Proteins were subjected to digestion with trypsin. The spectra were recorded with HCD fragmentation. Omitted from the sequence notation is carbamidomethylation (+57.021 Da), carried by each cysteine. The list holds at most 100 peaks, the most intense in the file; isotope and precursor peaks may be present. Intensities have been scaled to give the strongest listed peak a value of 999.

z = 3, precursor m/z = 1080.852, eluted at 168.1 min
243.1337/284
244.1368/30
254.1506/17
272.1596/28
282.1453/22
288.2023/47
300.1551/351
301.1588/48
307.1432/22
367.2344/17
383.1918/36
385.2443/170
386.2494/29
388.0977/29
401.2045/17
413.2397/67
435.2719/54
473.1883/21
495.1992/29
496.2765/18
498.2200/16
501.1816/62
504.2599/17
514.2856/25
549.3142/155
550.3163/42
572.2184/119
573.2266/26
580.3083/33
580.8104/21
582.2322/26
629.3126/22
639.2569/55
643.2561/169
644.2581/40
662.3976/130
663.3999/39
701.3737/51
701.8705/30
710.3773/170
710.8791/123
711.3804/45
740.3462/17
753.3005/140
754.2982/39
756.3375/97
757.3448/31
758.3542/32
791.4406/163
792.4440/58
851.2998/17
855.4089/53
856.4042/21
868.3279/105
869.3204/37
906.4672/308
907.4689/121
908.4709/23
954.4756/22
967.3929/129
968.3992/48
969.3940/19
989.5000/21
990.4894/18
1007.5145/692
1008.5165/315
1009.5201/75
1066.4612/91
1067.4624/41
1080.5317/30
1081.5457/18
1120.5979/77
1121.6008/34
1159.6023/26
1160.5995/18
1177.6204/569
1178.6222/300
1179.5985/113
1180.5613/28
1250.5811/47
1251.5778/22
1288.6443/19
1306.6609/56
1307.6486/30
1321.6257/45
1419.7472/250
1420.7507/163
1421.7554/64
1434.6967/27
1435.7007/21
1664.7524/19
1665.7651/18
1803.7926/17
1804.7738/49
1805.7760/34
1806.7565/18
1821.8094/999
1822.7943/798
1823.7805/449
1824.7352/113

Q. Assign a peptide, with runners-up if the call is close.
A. [+42.0106]-DVDEAYMNKVELESRLEGLTDEINFLR
Est. probability: 90%

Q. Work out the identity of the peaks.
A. 243.1337 -> int(EL) | 244.1368 -> int(EL) isotope | 254.1506 -> int(GLT-H2O) | 272.1596 -> int(GLT) | 282.1453 -> int(LEG-H2O) | 288.2023 -> y2+ | 300.1551 -> int(LEG) | 301.1588 -> int(LEG) isotope | 401.2045 -> int(EGLT) | 413.2397 -> int(LEGL) | 435.2719 -> y3+ | 473.1883 -> a4+ | 501.1816 -> b4+ | 504.2599 -> y8++ | 549.3142 -> y4+ | 550.3163 -> y4+ isotope | 572.2184 -> b5+ | 573.2266 -> b5+ isotope | 580.3083 -> y10-H2O++ | 580.8104 -> y10-H2O++ isotope | 662.3976 -> y5+ | 663.3999 -> y5+ isotope | 701.3737 -> y12-H2O++ | 701.8705 -> y12-H2O++ isotope | 710.3773 -> y12++ | 710.8791 -> y12++ isotope | 711.3804 -> y12++ 2nd isotope | 791.4406 -> y6+ | 792.4440 -> y6+ isotope | 906.4672 -> y7+ | 907.4689 -> y7+ isotope | 908.4709 -> y7+ 2nd isotope | 989.5000 -> y8-H2O+ | 990.4894 -> y8-NH3+ | 1007.5145 -> y8+ | 1008.5165 -> y8+ isotope | 1009.5201 -> y8+ 2nd isotope | 1120.5979 -> y9+ | 1121.6008 -> y9+ isotope | 1159.6023 -> y10-H2O+ | 1160.5995 -> y10-H2O+ isotope | 1177.6204 -> y10+ | 1178.6222 -> y10+ isotope | 1288.6443 -> y11-H2O+ | 1306.6609 -> y11+ | 1419.7472 -> y12+ | 1420.7507 -> y12+ isotope | 1421.7554 -> y12+ 2nd isotope

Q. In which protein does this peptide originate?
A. Keratin, type II cytoskeletal 8 (KRT8, P05787), residues 199 to 225.

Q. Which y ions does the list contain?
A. y2, y3, y4, y5, y6, y7, y8, y9, y10, y11 and y12.

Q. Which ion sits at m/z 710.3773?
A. m/z 710.3773 is due to y12++, that is, the last 12 residues (LEGLTDEINFLR), charge 2+.